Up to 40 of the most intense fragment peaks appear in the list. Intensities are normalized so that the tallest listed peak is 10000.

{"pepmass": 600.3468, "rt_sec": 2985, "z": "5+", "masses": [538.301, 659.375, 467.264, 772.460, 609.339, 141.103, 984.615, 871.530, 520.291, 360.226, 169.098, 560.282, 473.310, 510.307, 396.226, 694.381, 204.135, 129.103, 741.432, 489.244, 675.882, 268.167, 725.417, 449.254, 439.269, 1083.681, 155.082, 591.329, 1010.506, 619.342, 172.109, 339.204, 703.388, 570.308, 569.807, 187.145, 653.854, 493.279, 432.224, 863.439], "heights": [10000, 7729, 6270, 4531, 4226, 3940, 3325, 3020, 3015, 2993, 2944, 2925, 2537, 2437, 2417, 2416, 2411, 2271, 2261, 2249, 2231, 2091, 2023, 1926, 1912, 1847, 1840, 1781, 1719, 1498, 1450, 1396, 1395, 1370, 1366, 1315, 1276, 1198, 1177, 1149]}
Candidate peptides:
  PGLGAAAAPAPETREHLFKVLVIGELGVGK, 90%
Chemical formula: C137H225N37O38; Theoretical neutral mass: 2996.6811 Da; Protein match: Ras-related protein Rab-32 (RAB32, Q13637); Residues: 9-38; Taxon: Homo sapiens; Observed mass: 2996.698 Da; Order not shown by the fragments: P1-G2, G4-A5, P9-K19, G24-E25, G27-V28, G29-K30
Annotated peaks: 129.103 [y1-H2O]; 141.103 [internal AP-CO]; 155.082 [b2]; 169.098 [internal AP]; 204.135 [y2]; 268.167 [b3]; 360.226 [y4]; 396.226 [b5]; 439.269 [a6]; 449.254 [b6-H2O]; 467.264 [b6]; 473.310 [y5]; 510.307 [a7]; 520.291 [b7-H2O]; 538.301 [b7]; 591.329 [b8-H2O]; 609.339 [b8]; 659.375 [y7]; 772.460 [y8]; 871.530 [y9]; 984.615 [y10]; 1083.681 [y11]

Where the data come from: The specimen is from Homo sapiens. Tandem mass spectra were obtained by HCD.